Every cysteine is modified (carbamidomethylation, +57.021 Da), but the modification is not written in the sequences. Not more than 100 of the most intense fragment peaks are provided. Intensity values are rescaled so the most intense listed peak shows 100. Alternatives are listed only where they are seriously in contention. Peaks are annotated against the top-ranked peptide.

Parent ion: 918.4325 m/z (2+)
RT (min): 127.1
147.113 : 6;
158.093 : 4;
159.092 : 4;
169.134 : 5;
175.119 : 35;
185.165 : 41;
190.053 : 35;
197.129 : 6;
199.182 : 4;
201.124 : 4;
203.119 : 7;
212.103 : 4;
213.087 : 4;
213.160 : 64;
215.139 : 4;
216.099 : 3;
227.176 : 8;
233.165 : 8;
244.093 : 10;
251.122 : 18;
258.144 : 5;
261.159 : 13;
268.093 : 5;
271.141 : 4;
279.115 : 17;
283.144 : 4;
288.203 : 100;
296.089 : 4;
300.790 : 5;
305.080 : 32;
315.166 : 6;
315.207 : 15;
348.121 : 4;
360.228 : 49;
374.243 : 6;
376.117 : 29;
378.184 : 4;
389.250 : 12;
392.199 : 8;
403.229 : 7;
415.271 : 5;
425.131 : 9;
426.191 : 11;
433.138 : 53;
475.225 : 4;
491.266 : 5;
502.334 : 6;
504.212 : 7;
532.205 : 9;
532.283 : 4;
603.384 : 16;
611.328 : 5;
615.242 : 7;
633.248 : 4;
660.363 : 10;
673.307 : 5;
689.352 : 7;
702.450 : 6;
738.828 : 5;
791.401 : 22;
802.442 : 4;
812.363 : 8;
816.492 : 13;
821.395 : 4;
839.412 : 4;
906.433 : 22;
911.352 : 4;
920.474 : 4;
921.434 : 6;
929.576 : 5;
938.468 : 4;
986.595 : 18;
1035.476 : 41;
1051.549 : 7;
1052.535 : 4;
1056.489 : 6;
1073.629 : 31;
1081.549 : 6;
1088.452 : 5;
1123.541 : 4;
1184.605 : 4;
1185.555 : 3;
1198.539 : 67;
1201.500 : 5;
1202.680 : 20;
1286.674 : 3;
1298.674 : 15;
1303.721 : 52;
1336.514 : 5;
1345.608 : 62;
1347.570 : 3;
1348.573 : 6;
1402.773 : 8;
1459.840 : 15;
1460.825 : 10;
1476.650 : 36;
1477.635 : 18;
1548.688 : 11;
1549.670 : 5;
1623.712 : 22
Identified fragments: y1 175.119, y2 288.203, y3 403.229, y5 660.363, y6 791.401, y7 906.433, y8 1035.476, y9 1198.539, y10 1345.608, y10++ 673.307, y11 1476.650, y11++ 738.828, y12 1623.712, y12++ 812.363, b2 213.160, b3 360.228, b4 491.266, y1-NH3 158.093, a2 185.165, internal LF-CO 233.165, internal FM-CO 251.122, internal KE 258.144, internal LF 261.159, internal FM 279.115, internal EDM 376.117, internal LFM 392.199, internal EDMK 504.212
Best candidate: VLFMFYEDMKEDIR (90%)
Modifications: none | Formula: C84H126N18O24S2 | Calculated monoisotopic mass: 1834.8634 Da | Precursor mass error: -7.0 ppm | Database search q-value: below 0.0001 | Observed mass: 1834.850 Da

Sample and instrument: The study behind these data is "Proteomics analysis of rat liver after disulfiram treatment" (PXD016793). Sample organism: Rattus norvegicus. Experimental condition: strain: Sprague-Dawley; material: liver; treatment: disulfiram; dose: 100 mg/kg body weight; medium: standard diet; time: 12 weeks. Protease: trypsin. Acquisition details: instrument Q Exactive, fragmentation HCD.